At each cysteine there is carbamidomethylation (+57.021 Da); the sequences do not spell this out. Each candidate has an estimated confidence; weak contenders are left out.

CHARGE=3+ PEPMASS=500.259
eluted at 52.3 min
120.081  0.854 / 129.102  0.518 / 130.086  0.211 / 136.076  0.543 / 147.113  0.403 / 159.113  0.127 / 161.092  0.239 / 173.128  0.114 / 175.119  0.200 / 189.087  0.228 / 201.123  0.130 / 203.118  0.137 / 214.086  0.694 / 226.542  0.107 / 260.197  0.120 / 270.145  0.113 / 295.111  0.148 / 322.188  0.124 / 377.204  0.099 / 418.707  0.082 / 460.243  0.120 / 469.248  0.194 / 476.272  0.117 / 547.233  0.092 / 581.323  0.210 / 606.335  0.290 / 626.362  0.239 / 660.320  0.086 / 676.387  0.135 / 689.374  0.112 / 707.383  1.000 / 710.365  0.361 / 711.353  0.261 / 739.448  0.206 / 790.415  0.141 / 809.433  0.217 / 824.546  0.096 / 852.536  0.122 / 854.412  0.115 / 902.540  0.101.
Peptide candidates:
1) SKESDIYSIVTEK (confidence 99%)
Modified residues: none; Molecular formula: C65H107N15O25; Theoretical neutral mass: 1497.7563 Da; Backbone bonds with an ion: 6 of 12; Source protein: Rad50/SbcC-type AAA domain-containing protein (Ferpe_1483, H9UDF9); Residues: 118-130; Measured neutral mass: 1497.755 Da
Peaks accounted for:
ion	m/z
imm Y	136.076
y1-H2O	129.102
y1	147.113
y1-NH3	130.086
y6	676.387
y4	476.272
y3	377.204
b5	547.233
b6	660.320

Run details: This sample is of Fervidobacterium pennivorans DSM 9078 origin. The sample: strain: DSM 9078; genome: CP003260. Digestion was done with trypsin. Run on Orbitrap Exploris 480.